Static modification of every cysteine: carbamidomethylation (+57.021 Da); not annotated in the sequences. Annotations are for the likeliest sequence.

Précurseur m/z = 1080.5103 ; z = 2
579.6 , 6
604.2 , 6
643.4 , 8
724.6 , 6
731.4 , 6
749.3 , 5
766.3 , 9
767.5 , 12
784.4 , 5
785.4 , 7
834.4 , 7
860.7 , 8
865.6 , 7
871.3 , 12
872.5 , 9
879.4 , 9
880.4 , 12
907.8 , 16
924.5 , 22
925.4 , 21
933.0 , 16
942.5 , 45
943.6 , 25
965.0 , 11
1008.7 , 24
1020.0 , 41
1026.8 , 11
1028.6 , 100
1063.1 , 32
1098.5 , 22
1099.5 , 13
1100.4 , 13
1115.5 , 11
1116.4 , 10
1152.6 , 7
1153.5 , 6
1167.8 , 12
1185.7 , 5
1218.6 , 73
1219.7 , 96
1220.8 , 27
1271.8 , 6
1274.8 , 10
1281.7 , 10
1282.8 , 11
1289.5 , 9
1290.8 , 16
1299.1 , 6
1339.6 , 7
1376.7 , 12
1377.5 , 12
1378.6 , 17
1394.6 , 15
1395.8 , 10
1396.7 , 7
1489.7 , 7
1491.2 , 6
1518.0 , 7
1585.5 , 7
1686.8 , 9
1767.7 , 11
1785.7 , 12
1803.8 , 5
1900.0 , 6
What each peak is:
y6-H2O 604.2
a7 643.4
y8-NH3 749.3
b8-H2O or y8 766.3
b8-NH3 767.5
b8 784.4
b9 871.3
y9 879.4
b10-H2O 924.5
b10 942.5
b10 isotope 943.6
y10 1008.7
b12 1152.6
b12 isotope 1153.5
y12 1218.6
y13-H2O 1271.8
b13 1281.7
y14 1376.7
y15 1489.7
Suggested sequence: GPSENGELSAPLELGSM(ox)VNGVS
ID confidence: strong, 90%
Modifications: oxidation on M17; Formula: C89H146N24O36S; Calculated mass: 2159.0052 Da; Error: +0.4 ppm; Matched intensity: 30%; Cleavages seen: 6 of 21; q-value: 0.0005; Residues whose order the peaks leave open: G1-E7, P11-L12, L14-S22

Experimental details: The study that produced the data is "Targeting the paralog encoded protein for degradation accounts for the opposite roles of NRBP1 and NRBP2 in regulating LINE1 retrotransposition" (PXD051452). This one is from Homo sapiens. Sample details: strain: MCF-7; material: cells; extract: immunoprecipitate, in-gel trypsin digest. Enzymatic digestion was performed using trypsin. The fragment scans are low resolution (about ±0.5 m/z).